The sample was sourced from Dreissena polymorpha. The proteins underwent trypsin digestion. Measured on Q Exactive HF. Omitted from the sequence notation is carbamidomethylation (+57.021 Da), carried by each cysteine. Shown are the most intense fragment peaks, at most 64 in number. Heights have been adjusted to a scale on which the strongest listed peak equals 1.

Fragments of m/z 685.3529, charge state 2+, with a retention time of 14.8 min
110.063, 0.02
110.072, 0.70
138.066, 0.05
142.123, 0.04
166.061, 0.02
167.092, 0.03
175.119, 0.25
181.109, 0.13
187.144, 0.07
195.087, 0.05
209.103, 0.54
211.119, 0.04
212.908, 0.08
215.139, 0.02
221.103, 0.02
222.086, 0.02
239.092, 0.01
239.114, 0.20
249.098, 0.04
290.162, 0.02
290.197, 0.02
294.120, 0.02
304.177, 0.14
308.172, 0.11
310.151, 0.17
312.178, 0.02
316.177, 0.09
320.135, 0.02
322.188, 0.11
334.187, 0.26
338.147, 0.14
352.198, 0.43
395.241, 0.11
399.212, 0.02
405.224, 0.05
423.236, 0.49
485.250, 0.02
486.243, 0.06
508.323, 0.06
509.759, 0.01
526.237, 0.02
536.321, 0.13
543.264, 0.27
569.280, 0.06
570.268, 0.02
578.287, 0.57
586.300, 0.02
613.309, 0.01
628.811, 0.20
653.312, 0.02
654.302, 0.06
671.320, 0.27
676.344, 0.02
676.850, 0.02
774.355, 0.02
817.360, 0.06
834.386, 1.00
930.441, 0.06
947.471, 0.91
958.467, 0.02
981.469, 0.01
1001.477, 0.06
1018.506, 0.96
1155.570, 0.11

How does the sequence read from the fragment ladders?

Taking the precursor at m/z 685.3529 with its charge of 2+, we get a neutral mass of 1368.691 Da.

y ladder from the C-terminus, baseline water + proton = 19.018:
y1 175.119: +156.101 = R
y2 312.178: +137.059 = H
y3 399.212: +87.034 = S
y4 486.243: +87.031 = S
y5 543.264: +57.021 = G
y6 671.320: +128.056 = Q
y7 834.386: +163.066 = Y
y8 947.471: +113.085 = L/I
y9 1018.506: +71.035 = A
y10 1155.570: +137.064 = H
Step from the last y ion to MH+: 214.13 = a mass that would fit L/I + T

Here is the b series, read from the N-terminus and starting from a proton (1.007):
b2 215.139: +214.132 = a mass that would fit L/I + T
b3 352.198: +137.059 = H
b4 423.236: +71.038 = A
b5 536.321: +113.085 = L/I

Result: (214.132 Da)HALYQGSSHR, incomplete where a mass is shown. L stands for leucine or isoleucine, which have the same mass.

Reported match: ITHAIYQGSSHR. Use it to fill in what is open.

IT weighs 214.132, for the gap of 214.132.
The whole peptide comes to 1368.690 Da, against 1368.691 measured.

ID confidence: near certain
Annotation:
175.119  y1
312.178  y2
399.212  y3
486.243  y4
543.264  y5
671.320  y6
834.386  y7
947.471  y8
1018.506  y9
509.759  y9²⁺
1155.570  y10
578.287  y10²⁺
628.811  y11²⁺
215.139  b2
352.198  b3
423.236  b4
536.321  b5
526.237  y5-NH3
653.312  y6-H2O
654.302  y6-NH3
817.360  y7-NH3
930.441  y8-NH3
1001.477  y9-NH3
569.280  y10-H2O²⁺
334.187  b3-H2O
405.224  b4-H2O
187.144  a2
395.241  a4
508.323  a5
676.344  p-H2O²⁺
181.109  internal HA-CO
209.103  internal HA
211.119  internal TH-CO
221.103  internal TH-H2O
239.114  internal TH
310.151  internal THA
322.188  internal HAI
485.250  internal HAIY
110.072  immonium H
676.850  p-H2O²⁺+i